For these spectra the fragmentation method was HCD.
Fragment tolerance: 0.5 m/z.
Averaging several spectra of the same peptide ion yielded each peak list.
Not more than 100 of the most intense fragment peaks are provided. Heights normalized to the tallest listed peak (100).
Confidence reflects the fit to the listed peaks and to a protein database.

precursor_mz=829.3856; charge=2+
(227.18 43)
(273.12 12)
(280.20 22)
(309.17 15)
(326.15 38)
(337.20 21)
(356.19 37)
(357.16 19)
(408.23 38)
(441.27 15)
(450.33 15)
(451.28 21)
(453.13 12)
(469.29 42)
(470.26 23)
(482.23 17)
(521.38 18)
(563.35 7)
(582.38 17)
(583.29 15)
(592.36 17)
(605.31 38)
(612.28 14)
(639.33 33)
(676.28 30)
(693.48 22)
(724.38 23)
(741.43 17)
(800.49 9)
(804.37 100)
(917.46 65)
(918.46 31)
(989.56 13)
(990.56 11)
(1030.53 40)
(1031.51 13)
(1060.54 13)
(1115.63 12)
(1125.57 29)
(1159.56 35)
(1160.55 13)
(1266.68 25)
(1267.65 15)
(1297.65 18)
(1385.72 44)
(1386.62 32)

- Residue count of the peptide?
  The peptide is 16 residues long.

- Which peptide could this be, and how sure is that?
  1. GTNPEELIGAAHAAC(+57.02)F (prob. 99%)

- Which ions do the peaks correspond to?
  273.12 b(3); 326.15 y(2); 482.23 b(5)-NH3; 605.31 y(5); 676.28 y(6); 693.48 y(13)²⁺; 724.38 b(7)-NH3; 741.43 b(7); 804.37 y(8); 917.46 y(9); 918.46 y(9) M+1; 1030.53 y(10); 1031.51 y(10) M+1; 1159.56 y(11); 1160.55 y(11) M+1; 1385.72 y(13); 1386.62 y(13) M+1

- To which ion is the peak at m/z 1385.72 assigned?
  At m/z 1385.72 the ion is y(13), which denotes the last 13 residues (PEELIGAAHAACF), charge 1+.